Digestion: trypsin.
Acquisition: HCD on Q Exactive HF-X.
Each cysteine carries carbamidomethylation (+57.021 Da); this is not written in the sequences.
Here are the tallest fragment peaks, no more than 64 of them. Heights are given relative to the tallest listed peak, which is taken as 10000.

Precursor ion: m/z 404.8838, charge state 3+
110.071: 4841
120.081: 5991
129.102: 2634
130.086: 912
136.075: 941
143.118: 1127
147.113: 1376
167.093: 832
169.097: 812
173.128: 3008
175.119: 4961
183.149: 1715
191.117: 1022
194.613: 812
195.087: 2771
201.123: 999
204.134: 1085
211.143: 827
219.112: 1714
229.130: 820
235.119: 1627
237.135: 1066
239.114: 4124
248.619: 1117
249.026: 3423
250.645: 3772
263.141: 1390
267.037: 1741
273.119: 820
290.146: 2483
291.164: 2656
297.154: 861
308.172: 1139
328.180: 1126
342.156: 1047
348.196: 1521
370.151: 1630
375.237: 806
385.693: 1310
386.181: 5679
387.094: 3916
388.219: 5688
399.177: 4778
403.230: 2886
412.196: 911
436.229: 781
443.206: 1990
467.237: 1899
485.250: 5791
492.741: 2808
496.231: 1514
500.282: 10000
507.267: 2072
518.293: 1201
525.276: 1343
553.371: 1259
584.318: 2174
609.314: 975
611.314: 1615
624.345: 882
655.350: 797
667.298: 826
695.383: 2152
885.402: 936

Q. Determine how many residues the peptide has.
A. 10 residues long.

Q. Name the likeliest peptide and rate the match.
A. THFVVEPIDR
Confidence: very strong, 99%

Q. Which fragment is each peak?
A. 110.071: immonium H, 120.081: immonium F, 175.119: y(1), 183.149: internal-PI-CO, 211.143: internal-PI, 239.114: b(2), 250.645: y(4)²⁺, 273.119: y(2)-NH3, 290.146: y(2), 386.181: b(3), 403.230: y(3), 467.237: b(4)-H2O, 485.250: b(4), 500.282: y(4), 584.318: b(5), 611.314: y(5)-H2O